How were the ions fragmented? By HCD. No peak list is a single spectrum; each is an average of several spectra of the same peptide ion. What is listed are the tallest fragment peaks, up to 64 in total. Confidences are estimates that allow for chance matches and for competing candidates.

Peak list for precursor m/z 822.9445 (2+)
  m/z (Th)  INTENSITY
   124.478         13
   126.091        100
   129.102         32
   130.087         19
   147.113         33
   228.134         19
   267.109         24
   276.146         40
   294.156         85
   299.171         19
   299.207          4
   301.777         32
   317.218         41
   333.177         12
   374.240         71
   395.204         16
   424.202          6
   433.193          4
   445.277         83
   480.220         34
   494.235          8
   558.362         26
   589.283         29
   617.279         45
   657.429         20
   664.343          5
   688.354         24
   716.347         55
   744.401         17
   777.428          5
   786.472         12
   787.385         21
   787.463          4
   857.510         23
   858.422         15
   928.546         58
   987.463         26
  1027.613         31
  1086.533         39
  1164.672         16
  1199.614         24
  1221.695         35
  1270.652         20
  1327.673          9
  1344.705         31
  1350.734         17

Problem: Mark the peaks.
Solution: 147.113 -> y(1) +K; 787.463 -> y(7); 294.156 -> b(3) +GVH; 480.220 -> b(5) +EG; 617.279 -> b(6) +H; 716.347 -> b(7) +V; 787.385 -> b(8) +A; 858.422 -> b(9) +A; 987.463 -> b(10) +E; 494.235 -> b(10)++; 1086.533 -> b(11) +V; 1199.614 -> b(12) +I; 1270.652 -> b(13) +A; 1327.673 -> b(14) +G; 664.343 -> b(14)++; 130.087 -> y(1)-NH3; 276.146 -> b(3)-H2O; 129.102 -> a(2); 589.283 -> a(6); 688.354 -> a(7)

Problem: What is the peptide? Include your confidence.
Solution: {"GVHEGHVAAEVIAGK[Carbamyl]K": "secure"}

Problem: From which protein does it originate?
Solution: Dihydrolipoyl dehydrogenase (lpdA, P0A9P0), residues 324 to 339.